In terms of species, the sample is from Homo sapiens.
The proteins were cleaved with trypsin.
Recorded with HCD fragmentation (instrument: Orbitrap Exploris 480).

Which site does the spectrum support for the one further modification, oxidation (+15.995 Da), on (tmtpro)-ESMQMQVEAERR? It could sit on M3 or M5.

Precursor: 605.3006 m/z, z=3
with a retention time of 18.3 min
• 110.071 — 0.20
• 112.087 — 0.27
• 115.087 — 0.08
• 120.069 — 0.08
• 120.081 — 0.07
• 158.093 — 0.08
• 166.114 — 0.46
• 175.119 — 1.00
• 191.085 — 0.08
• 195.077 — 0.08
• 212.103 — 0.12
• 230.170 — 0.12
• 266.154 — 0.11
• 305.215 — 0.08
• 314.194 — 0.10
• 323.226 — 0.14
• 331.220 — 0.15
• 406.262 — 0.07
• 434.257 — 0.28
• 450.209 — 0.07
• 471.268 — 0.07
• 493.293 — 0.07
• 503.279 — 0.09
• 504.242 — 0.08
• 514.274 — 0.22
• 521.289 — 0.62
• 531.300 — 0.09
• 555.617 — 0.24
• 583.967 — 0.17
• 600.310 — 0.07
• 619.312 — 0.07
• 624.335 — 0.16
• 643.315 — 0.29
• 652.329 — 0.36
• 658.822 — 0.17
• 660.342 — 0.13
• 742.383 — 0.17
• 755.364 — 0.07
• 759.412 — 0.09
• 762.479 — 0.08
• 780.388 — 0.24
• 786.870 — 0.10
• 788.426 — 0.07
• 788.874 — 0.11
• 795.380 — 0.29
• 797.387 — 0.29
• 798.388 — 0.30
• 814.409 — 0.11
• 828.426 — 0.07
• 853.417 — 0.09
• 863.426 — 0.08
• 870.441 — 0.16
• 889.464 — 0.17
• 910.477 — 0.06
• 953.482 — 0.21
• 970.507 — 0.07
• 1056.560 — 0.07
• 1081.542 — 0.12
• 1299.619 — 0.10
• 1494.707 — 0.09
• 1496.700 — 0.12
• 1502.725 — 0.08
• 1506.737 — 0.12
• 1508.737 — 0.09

With the modification at M5, the peptide reads (tmtpro)-ESMQM(ox)QVEAERR. Ion evidence (b3 at 652.329 and b4 at 780.388) fits M5, not M3.

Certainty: high
Annotated peaks:
112.087  Imm-R-NH3
158.093  y1-NH3
166.114  y2++
175.119  y1
266.154  y4++
305.215  whole tag
314.194  y2-NH3
331.220  y2
406.262  a1
434.257  b1
493.293  a2
503.279  b2-H2O
514.274  y4-NH3
521.289  b2
531.300  y4
583.967  prec-CH4SO+++
624.335  a3
643.315  y5-NH3
652.329  b3
660.342  y5
742.383  y6-NH3
759.412  y6
780.388  b4
863.426  b5-CH4SO
870.441  y7-NH3
970.507  y8-CH4SO